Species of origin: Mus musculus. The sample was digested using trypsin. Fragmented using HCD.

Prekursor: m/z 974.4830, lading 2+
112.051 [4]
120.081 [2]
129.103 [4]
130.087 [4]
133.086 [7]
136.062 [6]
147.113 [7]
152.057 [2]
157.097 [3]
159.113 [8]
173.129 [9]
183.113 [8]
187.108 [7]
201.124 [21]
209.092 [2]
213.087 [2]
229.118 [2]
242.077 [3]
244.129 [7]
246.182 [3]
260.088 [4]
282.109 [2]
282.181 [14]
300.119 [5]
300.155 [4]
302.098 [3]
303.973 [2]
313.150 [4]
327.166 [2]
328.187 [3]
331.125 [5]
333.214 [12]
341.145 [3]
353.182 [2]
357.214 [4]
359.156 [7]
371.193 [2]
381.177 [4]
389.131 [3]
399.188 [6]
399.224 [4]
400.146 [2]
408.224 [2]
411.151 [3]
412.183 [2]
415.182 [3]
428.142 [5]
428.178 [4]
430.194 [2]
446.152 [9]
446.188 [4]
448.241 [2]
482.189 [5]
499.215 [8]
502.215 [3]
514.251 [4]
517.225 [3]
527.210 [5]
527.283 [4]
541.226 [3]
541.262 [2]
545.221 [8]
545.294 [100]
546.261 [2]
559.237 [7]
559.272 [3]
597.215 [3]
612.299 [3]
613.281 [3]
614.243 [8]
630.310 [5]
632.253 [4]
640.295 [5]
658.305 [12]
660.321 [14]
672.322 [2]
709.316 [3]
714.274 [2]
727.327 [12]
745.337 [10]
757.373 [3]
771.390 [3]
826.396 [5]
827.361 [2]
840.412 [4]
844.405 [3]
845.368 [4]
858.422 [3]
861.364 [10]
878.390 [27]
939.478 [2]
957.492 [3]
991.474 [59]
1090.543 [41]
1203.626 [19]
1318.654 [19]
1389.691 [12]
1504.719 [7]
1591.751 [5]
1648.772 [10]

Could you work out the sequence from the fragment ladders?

The neutral mass is 1946.951 Da for the 2+ precursor at m/z 974.4830.

y series from the C-terminal end, starting value H2O + H+ (19.018):
y1 147.113: +128.095 = K
y2 246.182: +99.069 = V
y3 333.214: +87.032 = S
y4 448.241: +115.027 = D
y5 545.294: +97.053 = P
y6 660.321: +115.027 = D
y? 878.390: +218.069 = a gap that may be A + M(+15.99), or M + S (this step gives no order)
y? 991.474: +113.084 = L/I
y? 1090.543: +99.069 = V
y? 1203.626: +113.083 = L/I
y? 1318.654: +115.028 = D
y? 1389.691: +71.037 = A
y? 1504.719: +115.028 = D
y? 1591.751: +87.032 = S
y? 1648.772: +57.021 = G
Final y -> MH+: 299.19 = a gap, not read here

Beginning at a proton (1.007), read the b ions from the N-terminus:
b2 201.124: +200.117 = a gap that may be L/I + S, or T + V (this step gives no order)
b? 357.214: +156.090 = a gap that may be R, or G + V (this step gives no order)
b? 559.272: +202.058 = a gap that may be A + M, or D + S (this step gives no order)
b? 630.310: +71.038 = A
b? 745.337: +115.027 = D
b? 858.422: +113.085 = L/I
b? 957.492: +99.070 = V

Across the two ladders, b 201.124 to the complement of y 1648.772: 99.07 = V

Result: [gap 200.117]VGSDADLVL[gap 218.069]DPDSVK, incomplete where a mass is shown. L = Leu or Ile.

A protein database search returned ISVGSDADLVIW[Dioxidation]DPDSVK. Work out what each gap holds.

- IS: calculated 200.116, observed 200.117
- W[Dioxidation]: calculated 218.069, observed 218.069
The whole peptide comes to 1946.947 Da, against 1946.951 measured.

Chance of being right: 0.90
Ions assigned: {"129.103": "y1-H2O", "130.087": "y1-NH3", "147.113": "y1", "157.097": "internal VG", "159.113": "internal SV-CO", "173.129": "a2", "183.113": "b2-H2O", "187.108": "internal SV", "201.124": "b2", "213.087": "internal DP", "229.118": "internal DL", "242.077": "internal GSD-H2O", "244.129": "internal SVG", "246.182": "y2", "260.088": "internal GSD", "282.109": "internal PDS-H2O", "282.181": "b3-H2O", "300.119": "internal PDS", "300.155": "internal ADL", "302.098": "internal DAD", "328.187": "internal DLV", "331.125": "internal GSDA", "333.214": "y3", "357.214": "b4", "359.156": "internal VGSD", "389.131": "internal SDAD", "399.188": "internal PDSV", "399.224": "internal ADLV", "415.182": "internal DADL", "448.241": "y4", "527.283": "y5-H2O", "541.262": "b6-H2O", "545.294": "y5", "559.272": "b6", "612.299": "b7-H2O", "630.310": "b7", "660.321": "y6", "727.327": "b8-H2O", "745.337": "b8", "840.412": "b9-H2O", "858.422": "b9", "861.364": "y7-NH3", "878.390": "y7", "939.478": "b10-H2O", "957.492": "b10", "991.474": "y8", "1090.543": "y9", "1203.626": "y10", "1318.654": "y11", "1389.691": "y12", "1504.719": "y13", "1591.751": "y14", "1648.772": "y15"}